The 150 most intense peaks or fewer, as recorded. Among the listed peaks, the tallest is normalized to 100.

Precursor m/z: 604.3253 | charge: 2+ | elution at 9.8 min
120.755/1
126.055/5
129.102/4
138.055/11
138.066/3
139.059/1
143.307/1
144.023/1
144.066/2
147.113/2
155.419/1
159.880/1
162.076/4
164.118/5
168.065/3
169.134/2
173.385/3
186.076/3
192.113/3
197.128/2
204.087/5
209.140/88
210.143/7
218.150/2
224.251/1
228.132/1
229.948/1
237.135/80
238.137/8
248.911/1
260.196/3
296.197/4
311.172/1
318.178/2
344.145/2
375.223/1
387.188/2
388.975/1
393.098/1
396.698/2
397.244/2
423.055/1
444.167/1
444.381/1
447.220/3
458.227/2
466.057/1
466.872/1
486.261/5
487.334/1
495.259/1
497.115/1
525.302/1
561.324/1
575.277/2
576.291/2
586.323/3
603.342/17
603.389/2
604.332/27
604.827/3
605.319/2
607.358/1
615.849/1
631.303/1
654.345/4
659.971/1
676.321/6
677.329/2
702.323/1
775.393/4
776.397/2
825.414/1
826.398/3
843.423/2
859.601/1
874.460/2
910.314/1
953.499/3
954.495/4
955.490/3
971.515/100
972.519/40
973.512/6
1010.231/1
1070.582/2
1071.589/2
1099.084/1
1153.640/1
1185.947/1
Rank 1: HVPVVTQEGNK (prob. 99%)
Formula: C52H86N16O17
Explained intensity: 70%
Bond coverage: 9 of 10
Observed mass: 1206.636 Da
Annotated peaks:
971.515: y9
209.140: a2
237.135: b2
972.519: y9 13C
238.137: b2 13C
210.143: a2 13C
676.321: y6
486.261: y9^2
296.197: internal VPV
129.102: y1-H2O
654.345: internal PVVTQE
954.495: y9-NH3
775.393: y7
447.220: y4
955.490: y9-NH3 13C
953.499: y9-H2O
197.128: internal VP
575.277: y5
677.329: y6 13C
458.227: internal VTQE
1071.589: y10 13C
147.113: y1
169.134: internal VP-CO
776.397: y7 13C
318.178: y3
397.244: internal PVVT
1070.582: y10
874.460: y8
525.302: internal PVVTQ

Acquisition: Recorded for this sample: organism: human gut microbiota; material: fecal microbes (stool). Proteins were proteolysed with trypsin. Mass spectrometer: Orbitrap Fusion. Fragmentation method: HCD.